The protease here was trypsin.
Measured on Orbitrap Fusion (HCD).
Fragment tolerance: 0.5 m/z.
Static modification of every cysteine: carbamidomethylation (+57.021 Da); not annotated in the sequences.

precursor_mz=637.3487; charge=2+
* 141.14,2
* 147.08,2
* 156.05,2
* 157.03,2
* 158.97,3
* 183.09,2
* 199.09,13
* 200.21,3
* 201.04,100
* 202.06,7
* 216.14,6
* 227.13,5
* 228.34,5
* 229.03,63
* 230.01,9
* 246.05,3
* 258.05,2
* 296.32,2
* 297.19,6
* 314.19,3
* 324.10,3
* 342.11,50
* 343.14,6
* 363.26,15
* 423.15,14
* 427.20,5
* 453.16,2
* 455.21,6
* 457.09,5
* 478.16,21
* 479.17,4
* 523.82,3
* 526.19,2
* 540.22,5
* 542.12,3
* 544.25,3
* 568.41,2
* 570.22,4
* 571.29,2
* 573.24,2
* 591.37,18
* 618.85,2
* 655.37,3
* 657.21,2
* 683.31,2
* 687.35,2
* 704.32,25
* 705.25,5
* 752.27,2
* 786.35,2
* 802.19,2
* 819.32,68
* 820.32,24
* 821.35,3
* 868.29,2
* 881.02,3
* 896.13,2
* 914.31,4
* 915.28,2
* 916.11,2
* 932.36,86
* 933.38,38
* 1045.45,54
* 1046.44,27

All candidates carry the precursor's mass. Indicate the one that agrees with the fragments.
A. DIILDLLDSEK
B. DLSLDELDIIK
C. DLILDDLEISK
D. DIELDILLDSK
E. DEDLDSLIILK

A. How many b and y ions match? 14 for A, 6 for B, 9 for C, 4 for D and 2 for E.

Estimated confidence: 0.99
Interpreted peaks:
y(1)	147.08
y(3)	363.26
y(4)	478.16
y(5)	591.37
y(6)	704.32
y(7)	819.32
y(8)	932.36
y(9)	1045.45
b(2)	229.03
b(3)	342.11
b(4)	455.21
b(5)	570.22
b(6)	683.31
y(5)-H2O	573.24
y(8)-H2O	914.31
b(3)-H2O	324.10
a(2)	201.04
a(3)	314.19
a(4)	427.20
a(6)	655.37
y(4) isotope	479.17
y(6) isotope	705.25
y(7) isotope	820.32
y(8)-H2O isotope	915.28
y(8) isotope	933.38
y(9) isotope	1046.44